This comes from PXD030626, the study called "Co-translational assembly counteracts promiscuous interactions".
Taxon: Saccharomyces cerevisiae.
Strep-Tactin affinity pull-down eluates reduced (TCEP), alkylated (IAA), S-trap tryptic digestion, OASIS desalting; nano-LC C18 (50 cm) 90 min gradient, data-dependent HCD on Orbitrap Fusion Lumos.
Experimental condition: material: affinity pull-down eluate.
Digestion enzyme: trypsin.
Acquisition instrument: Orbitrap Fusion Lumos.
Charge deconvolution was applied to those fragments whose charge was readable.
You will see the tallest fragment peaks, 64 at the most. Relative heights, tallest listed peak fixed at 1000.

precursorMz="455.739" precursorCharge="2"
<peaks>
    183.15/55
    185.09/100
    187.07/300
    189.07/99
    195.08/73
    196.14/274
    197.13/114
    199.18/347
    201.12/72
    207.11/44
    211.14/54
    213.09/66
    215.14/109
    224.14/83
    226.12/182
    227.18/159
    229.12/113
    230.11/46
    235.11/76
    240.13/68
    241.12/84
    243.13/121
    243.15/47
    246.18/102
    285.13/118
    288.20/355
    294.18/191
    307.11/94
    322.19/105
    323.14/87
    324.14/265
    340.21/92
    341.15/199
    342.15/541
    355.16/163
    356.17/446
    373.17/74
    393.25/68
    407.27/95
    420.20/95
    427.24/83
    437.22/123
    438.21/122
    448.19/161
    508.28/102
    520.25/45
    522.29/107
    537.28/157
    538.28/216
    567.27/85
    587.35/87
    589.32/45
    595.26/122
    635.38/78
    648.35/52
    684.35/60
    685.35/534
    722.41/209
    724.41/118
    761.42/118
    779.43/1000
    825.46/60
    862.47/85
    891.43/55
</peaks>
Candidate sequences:
- MGSLDLFK	confident, 99%
Calculated mass: 909.4630 Da | Protein match: ATP-dependent rRNA helicase RRP3 (RRP3, P38712) | Position in protein: 361-368 | Order not shown by the fragments: F7-K8
Peaks accounted for: 294.18: y2, 407.27: y3, 522.29: y4, 635.38: y5, 722.41: y6, 779.43: y7, 189.07: b2, 761.42: y7-H2O